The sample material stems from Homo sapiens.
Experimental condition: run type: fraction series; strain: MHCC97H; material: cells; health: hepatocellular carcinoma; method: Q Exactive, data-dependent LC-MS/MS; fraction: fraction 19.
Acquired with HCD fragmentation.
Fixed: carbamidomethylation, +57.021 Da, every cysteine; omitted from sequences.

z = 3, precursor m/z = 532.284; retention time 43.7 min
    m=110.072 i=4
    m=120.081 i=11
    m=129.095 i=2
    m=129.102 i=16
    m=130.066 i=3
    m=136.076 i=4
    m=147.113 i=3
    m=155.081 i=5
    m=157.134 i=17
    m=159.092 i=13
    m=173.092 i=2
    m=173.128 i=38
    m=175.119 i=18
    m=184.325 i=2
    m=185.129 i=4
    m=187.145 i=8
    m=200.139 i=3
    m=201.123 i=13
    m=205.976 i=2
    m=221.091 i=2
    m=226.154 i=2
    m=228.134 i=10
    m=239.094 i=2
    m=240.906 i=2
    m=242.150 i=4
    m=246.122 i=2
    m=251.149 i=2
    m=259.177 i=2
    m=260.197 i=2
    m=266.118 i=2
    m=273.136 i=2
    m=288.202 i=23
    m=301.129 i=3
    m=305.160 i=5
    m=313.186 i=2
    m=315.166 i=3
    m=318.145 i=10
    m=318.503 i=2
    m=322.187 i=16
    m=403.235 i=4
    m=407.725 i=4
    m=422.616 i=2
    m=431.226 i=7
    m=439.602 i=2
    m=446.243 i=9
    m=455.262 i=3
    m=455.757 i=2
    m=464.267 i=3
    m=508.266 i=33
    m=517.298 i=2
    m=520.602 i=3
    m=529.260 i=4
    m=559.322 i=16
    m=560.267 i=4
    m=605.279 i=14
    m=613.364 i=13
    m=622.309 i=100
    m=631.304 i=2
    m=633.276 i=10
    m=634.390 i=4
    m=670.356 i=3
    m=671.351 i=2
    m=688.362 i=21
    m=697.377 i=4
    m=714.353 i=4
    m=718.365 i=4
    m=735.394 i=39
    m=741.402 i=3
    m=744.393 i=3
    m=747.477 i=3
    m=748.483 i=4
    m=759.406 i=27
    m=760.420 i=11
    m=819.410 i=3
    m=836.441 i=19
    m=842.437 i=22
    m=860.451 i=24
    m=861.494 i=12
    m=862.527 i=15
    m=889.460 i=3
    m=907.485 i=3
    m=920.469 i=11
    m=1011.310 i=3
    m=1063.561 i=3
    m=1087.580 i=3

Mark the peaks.
ion	m/z
y1	175.119
y2	322.187
y3	508.266
y4	622.309
y5	735.394
y6	836.441
y7	907.485
b2	226.154
b4	446.243
b5	559.322
b6	688.362
b7	759.406
b8	860.451
b10	1087.580
y2-NH3	305.160
y3-NH3^2+	246.122
y4-NH3	605.279
y5-NH3	718.365
y6-NH3	819.410
y7-H2O	889.460
b6-H2O	670.356
b7-H2O	741.402
b8-H2O	842.437
int PG	155.081
int AT	173.092
int LN-CO	200.139
int GY	221.091
int LN	228.134
int NW-CO	273.136
int NW	301.129
int PGY	318.145
int PGYL	431.226
int PGYLE	560.267
int PGYLEA	631.304
imm. F	120.081
imm. Y	136.076
imm. W	159.092

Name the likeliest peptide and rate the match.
{"KPGYLEATLNWFR": 0.99}

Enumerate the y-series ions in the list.
y1, y2, y3, y4, y5, y6 and y7.

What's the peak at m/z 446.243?
Ion b4 is the peak at m/z 446.243: the first 4 residues (KPGY), charge 1+.